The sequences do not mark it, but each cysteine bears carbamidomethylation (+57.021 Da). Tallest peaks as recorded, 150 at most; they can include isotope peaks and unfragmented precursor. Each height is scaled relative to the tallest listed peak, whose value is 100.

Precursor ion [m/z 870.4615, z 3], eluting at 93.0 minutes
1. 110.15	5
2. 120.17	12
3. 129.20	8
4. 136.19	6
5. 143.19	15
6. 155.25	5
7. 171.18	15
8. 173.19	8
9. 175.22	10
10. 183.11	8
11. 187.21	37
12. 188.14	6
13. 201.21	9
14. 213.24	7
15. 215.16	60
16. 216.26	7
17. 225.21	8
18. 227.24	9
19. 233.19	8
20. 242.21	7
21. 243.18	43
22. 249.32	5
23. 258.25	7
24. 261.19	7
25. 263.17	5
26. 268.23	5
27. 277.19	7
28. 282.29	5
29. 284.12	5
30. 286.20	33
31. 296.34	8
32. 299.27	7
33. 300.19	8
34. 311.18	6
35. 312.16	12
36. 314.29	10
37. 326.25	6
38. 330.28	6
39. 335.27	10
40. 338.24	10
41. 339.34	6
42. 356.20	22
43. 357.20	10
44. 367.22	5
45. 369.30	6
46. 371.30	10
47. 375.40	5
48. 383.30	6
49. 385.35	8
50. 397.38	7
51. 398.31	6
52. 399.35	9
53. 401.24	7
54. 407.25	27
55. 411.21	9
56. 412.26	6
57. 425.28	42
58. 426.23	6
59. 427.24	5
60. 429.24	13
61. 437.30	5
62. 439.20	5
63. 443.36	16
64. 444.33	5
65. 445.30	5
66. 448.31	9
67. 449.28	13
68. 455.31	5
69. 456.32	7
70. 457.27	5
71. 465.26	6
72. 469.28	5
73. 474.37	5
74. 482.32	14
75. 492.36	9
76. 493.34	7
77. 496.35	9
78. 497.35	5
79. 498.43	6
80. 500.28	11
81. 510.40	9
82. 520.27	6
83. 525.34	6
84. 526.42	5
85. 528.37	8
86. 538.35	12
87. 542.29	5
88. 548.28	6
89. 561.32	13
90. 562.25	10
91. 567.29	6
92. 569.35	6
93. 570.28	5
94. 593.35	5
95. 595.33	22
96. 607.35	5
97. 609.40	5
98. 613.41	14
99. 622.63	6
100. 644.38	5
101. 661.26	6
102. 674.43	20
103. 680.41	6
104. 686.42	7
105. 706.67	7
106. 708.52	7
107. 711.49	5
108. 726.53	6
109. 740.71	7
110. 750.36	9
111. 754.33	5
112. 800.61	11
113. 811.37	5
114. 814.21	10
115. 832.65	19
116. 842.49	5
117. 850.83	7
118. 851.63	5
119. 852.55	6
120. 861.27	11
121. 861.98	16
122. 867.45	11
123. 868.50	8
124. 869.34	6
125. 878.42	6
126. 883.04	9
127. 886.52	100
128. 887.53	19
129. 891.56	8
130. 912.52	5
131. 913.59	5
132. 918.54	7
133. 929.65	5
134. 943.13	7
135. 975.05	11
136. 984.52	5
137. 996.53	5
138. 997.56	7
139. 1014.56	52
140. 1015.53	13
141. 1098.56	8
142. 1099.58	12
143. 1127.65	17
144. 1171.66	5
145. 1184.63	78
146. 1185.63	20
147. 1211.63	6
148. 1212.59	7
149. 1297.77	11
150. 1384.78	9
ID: VDAVYILATPEEIGFIKPMIAM(diox)R
Confidence in the match: 60%
Could also be: VDAVYILATPEEIGFIKPM(diox)IAMR (prob. 30%)
The fragments leave the site open.
Observed mass: 2608.363 Da
Fragment ions for the leading candidate: 175.22 [y(1)+ +R] | 338.24 [y(2)+ +M(diox)] | 750.36 [y(6)+] | 878.42 [y(7)+ +K] | 496.35 [y(8)++ +I] | 832.65 [y(14)++] | 883.04 [y(15)++ +T] | 975.05 [y(17)++ +LA] | 215.16 [b(2)+ +VD] | 286.20 [b(3)+ +A] | 385.35 [b(4)+ +V] | 548.28 [b(5)+ +Y] | 661.26 [b(6)+ +I] | 1127.65 [b(21)-H2O++] | 187.21 [a(2)+] | 120.17 [imm(F)] | 136.19 [imm(Y)]

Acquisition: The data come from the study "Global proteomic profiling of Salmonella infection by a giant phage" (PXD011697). Digestion enzyme: trypsin. The experiment used Orbitrap Fusion Lumos as its mass spectrometer. The fragment scans are low resolution (about ±0.5 m/z).